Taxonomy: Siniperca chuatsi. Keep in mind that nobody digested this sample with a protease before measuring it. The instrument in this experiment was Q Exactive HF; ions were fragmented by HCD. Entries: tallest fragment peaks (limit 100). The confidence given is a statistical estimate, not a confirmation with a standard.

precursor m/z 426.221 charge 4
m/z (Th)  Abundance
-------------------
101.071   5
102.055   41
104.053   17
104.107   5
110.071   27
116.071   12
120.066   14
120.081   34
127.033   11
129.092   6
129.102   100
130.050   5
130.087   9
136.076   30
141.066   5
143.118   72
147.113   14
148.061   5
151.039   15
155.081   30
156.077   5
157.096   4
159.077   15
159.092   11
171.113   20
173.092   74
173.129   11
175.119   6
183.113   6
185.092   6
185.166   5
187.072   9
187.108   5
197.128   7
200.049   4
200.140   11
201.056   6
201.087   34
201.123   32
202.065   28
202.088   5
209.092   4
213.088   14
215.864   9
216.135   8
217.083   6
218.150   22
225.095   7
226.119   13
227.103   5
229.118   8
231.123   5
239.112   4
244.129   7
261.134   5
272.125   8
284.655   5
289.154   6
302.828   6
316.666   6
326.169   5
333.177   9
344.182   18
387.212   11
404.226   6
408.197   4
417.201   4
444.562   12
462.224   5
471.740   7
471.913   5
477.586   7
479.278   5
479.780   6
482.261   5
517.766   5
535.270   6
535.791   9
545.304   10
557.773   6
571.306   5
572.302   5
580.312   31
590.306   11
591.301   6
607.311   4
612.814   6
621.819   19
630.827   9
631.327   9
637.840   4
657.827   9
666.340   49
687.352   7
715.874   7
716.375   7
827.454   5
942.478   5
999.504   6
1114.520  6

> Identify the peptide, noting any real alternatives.
AEAVGDWRKNIEDKA
Certainty: near certain, 99%

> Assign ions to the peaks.
173.092 a2, 666.340 y11^2, 102.055 immonium E, 201.087 b2, 201.123 y2-NH3, 580.312 y9^2, 218.150 y2, 444.562 y11^3, 387.212 y9^3, 159.092 immonium W, 200.140 y2-H2O, 333.177 y3, 657.827 y11-NH3^2, 272.125 b3, 477.586 y12^3, 716.375 y12^2 13C, 244.129 a3, 715.874 y12^2, 462.224 y4, 571.306 y9-H2O^2

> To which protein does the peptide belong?
Troponin I (B9VJM2), residues 148 to 162.

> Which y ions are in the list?
y2, y3, y4, y9, y11 and y12.

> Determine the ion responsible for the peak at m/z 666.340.
Ion: y11^2. m/z: 666.340. Corresponds to the last 11 residues (GDWRKNIEDKA), charge 2+.

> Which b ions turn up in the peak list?
b2 and b3.